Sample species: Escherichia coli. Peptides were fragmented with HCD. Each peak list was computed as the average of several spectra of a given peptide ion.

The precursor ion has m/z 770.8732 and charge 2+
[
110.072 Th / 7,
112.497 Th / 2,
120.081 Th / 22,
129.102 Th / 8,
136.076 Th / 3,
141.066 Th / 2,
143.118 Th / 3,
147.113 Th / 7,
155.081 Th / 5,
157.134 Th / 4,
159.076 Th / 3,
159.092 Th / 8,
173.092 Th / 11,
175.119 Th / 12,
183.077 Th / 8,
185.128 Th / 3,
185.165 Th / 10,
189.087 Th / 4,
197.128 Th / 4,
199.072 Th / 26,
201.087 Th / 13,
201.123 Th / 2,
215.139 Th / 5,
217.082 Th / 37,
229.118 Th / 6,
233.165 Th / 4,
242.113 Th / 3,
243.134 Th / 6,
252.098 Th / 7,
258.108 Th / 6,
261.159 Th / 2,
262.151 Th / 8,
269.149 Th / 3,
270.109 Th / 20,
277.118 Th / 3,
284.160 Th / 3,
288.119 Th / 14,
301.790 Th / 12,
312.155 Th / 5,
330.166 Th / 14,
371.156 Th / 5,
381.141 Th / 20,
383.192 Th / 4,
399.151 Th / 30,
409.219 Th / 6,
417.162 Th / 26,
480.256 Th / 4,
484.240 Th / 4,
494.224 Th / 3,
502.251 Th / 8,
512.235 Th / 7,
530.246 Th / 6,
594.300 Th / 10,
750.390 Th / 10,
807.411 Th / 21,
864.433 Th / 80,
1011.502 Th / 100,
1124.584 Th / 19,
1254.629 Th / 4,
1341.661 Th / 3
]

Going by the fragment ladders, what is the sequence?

A neutral mass of 1539.732 Da follows from the precursor at m/z 770.8732 with charge 2+.

y series read C-terminus first; origin at water plus a proton (19.018):
y1 175.119: +156.101 = R
y2 262.151: +87.032 = S
y3 409.219: +147.068 = F
y4 480.256: +71.037 = A
y5 594.300: +114.044 = N
y? 750.390: +156.090 = maybe R, or G + V; order not shown
y? 807.411: +57.021 = G
y? 864.433: +57.022 = G
y? 1011.502: +147.069 = F
y? 1124.584: +113.082 = L/I
From the last y ion up to MH+: 416.16 = a stretch that the mass alone does not identify

b series from the N-terminal end, starting value H+ (1.007):
b2 201.087: +200.080 = maybe A + E, or C + P; order not shown
b3 288.119: +87.032 = S
b4 417.162: +129.043 = E
b5 530.246: +113.084 = L/I

What the steps support is [200.080]SELFGG[156.090]NAFSR; they leave the rest open. Each L may be isoleucine.

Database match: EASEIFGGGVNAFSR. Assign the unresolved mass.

- EA: calculated 200.080, observed 200.080
- GV: calculated 156.090, observed 156.090
Peptide mass: 1539.732 Da (calculated).

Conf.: 99%
Fragment assignments: 120.081 (imm F); 141.066 (int. AS-H2O); 159.076 (int. AS); 173.092 (a2); 175.119 (y1); 183.077 (b2-H2O); 189.087 (int. SE-CO); 199.072 (int. SE-H2O); 201.087 (b2); 215.139 (int. EI-CO); 217.082 (int. SE); 233.165 (int. IF-CO); 243.134 (int. EI); 261.159 (int. IF); 262.151 (y2); 270.109 (b3-H2O); 288.119 (b3); 312.155 (int. SEI-H2O); 330.166 (int. SEI); 399.151 (b4-H2O); 409.219 (y3); 417.162 (b4); 480.256 (y4); 502.251 (a5); 512.235 (b5-H2O); 530.246 (b5); 594.300 (y5); 750.390 (y7); 807.411 (y8); 864.433 (y9); 1011.502 (y10); 1124.584 (y11)